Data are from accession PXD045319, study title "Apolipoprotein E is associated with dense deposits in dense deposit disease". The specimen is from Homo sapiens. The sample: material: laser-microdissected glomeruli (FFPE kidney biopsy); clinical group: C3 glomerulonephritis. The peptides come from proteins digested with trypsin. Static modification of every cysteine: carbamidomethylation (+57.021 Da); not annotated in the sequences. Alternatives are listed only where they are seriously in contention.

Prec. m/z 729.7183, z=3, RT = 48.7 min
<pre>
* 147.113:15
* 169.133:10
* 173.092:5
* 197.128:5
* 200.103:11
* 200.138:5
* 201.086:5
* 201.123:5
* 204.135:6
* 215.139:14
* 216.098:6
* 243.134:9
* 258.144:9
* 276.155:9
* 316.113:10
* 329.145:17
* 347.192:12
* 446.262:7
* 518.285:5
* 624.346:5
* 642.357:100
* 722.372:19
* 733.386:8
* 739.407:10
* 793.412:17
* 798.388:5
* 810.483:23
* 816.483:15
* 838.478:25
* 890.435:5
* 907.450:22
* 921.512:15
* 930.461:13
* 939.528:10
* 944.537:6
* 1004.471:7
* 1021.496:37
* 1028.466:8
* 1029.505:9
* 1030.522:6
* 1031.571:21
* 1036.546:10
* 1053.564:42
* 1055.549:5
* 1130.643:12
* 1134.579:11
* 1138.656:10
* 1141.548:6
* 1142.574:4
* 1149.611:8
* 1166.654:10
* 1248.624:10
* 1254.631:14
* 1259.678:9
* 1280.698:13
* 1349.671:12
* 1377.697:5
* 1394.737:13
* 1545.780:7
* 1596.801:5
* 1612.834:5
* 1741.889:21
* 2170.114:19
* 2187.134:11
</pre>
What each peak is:
- 147.113: y1
- 276.155: y2
- 347.192: y3
- 446.262: y4
- 722.372: y6
- 793.412: y7
- 907.450: y8
- 1021.496: y9
- 1134.579: y10
- 1248.624: y11
- 1349.671: y12
- 1545.780: y14
- 642.357: b5
- 739.407: b6
- 838.478: b7
- 939.528: b8
- 1053.564: b9
- 1166.654: b10
- 1280.698: b11
- 1394.737: b12
- 733.386: b13++
- 1612.834: b14
- 1741.889: b15
- 258.144: y2-H2O
- 1004.471: y9-NH3
- 624.346: b5-H2O
- 921.512: b8-H2O
- 1036.546: b9-NH3
- 518.285: b9-H2O++
- 810.483: a7
- 1138.656: a10
- 2187.134: precursor
- 169.133: int(PV-CO)
- 173.092: int(AE-CO)
- 197.128: int(PV)
- 201.086: int(AE)
- 201.123: int(VT)
- 216.098: int(TN)
Candidate peptides: {"LRK(me)DDPVTNLNNAFEVAEK": "65%", "LR(me)KDDPVTNLNNAFEVAEK": "10%", "LRKD(me)DPVTNLNNAFEVAEK": "5%", "LRKDD(me)PVTNLNNAFEVAEK": "5%"}
Protein match: Alpha-actinin-4 (ACTN4, O43707); Residues: 215-233; Measured neutral mass: 2186.133 Da